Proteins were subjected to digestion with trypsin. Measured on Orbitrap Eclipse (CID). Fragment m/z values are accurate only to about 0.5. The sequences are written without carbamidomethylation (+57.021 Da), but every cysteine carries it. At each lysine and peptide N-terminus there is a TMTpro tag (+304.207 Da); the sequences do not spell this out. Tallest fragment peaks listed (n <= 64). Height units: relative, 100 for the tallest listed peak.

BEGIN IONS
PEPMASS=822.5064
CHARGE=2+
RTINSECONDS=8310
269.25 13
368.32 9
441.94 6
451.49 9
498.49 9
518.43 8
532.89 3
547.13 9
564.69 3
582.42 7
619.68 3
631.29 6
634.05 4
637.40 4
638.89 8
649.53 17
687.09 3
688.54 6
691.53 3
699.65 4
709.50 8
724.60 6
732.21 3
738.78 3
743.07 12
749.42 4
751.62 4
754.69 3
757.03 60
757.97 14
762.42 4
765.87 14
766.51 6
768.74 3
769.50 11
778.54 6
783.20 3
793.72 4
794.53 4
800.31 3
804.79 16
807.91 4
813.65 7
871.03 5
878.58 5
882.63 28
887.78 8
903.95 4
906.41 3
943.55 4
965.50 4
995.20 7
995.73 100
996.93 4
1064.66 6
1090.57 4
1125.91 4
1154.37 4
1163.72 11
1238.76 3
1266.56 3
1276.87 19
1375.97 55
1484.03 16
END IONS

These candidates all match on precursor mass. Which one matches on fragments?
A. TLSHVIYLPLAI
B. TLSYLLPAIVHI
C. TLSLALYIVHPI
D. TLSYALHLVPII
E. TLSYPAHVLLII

Candidate B. Ion matches (b and y): 5 for A, 14 for B, 5 for C, 8 for D and 6 for E.

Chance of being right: 0.99
Explained peaks: 995.73 [b6], 757.03 [b11 2+], 1375.97 [b10], 882.63 [b5], 1276.87 [b9], 649.53 [y6], 269.25 [y2], 1163.72 [b8], 769.50 [b4], 368.32 [y3], 813.65 [prec-H2O 2+], 751.62 [b4-H2O], 996.93 [b6 M+1], 1238.76 [y11]